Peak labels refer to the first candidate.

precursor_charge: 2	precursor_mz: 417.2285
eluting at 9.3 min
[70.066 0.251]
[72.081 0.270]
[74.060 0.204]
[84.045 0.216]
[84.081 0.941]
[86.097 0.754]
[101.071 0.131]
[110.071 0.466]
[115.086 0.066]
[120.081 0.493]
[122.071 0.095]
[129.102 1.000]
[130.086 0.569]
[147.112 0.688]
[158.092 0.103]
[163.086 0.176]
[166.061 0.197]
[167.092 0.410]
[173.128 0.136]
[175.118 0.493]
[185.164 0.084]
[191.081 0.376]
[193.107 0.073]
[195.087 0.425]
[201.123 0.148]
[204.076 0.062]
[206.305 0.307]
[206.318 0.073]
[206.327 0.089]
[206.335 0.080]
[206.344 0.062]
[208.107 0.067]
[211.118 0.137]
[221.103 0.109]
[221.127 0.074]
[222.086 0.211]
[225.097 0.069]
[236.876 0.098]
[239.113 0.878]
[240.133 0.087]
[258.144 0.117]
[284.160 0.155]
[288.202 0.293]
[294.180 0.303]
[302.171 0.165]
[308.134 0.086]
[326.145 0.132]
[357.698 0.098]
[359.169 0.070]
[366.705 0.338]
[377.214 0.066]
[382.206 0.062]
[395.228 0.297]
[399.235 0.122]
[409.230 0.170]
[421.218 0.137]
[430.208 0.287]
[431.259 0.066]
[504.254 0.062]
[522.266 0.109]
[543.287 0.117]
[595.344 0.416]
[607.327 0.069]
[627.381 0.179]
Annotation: [(147.11, "y1"), (294.18, "y2"), (395.23, "y3"), (595.34, "y5"), (366.71, "y6++"), (239.11, "b2"), (326.15, "b3"), (129.10, "y1-H2O"), (130.09, "y1-NH3"), (377.21, "y3-H2O"), (357.70, "y6-H2O++"), (221.10, "b2-H2O"), (308.13, "b3-H2O"), (421.22, "b4-H2O"), (522.27, "b5-H2O"), (74.06, "a1"), (211.12, "a2"), (173.13, "int SI-CO"), (201.12, "int SI"), (225.10, "int HS"), (284.16, "int SIT-H2O"), (302.17, "int SIT"), (84.08, "K-NH3 immonium"), (86.10, "L/I immonium"), (110.07, "H immonium"), (120.08, "F immonium")]
Top hit: THSITFK
Match confidence: confident, 99%
Chemical formula: C38H60N10O11; Explained intensity: 59%; Backbone bonds with an ion: 6 of 6; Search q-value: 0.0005; Protein match: Titin (Ttn, A2ASS6); Location: 13771-13777

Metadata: The sample under study is from Mus musculus. Recorded for this sample: genotype: wild type; treatment: IgG control pull-down. Digestion protease: trypsin. The peptide ions were fragmented by HCD; the mass spectrometer was Q Exactive.